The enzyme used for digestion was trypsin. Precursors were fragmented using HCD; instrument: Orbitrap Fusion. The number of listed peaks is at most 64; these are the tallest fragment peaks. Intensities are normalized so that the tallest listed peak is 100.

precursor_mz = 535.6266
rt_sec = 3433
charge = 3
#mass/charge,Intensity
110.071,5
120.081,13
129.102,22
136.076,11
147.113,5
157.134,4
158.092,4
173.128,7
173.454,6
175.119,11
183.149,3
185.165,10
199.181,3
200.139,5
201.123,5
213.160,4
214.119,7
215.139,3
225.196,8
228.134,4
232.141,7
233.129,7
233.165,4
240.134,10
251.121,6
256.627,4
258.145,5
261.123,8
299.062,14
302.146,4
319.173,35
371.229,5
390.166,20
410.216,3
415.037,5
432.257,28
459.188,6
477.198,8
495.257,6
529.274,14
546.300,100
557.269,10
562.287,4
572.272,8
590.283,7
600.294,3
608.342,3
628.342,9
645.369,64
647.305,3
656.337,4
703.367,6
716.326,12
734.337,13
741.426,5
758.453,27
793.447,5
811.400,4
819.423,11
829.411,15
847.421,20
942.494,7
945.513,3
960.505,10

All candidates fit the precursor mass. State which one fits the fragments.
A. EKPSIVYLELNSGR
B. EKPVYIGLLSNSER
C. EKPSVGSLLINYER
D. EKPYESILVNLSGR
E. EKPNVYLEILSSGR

Option D. For the b and y ions, the match counts are 5 for A, 2 for B, 2 for C, 12 for D and 4 for E.

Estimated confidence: secure
What each peak is: immonium Y = 136.076, y1-17 = 158.092, int SI-28 = 173.128, y1 = 175.119, int LV-28 = 185.165, int NL-28 = 200.139, int SI = 201.123, int LV = 213.160, int VN = 214.119, int NL = 228.134, y2 = 232.141, int PY-28 = 233.129, b2-18 = 240.134, b4-17^2+ = 251.121, b2 = 258.145, int PY = 261.123, y3-17 = 302.146, y3 = 319.173, int PYE = 390.166, y4 = 432.257, int PYES = 477.198, y5-17 = 529.274, y5 = 546.300, int PYESI = 590.283, y6-17 = 628.342, y6 = 645.369, b5 = 647.305, int PYESIL = 703.367, b6-18 = 716.326, b6 = 734.337, y7-17 = 741.426, y7 = 758.453, a7 = 819.423, b7-18 = 829.411, b7 = 847.421, b8-18 = 942.494, b8 = 960.505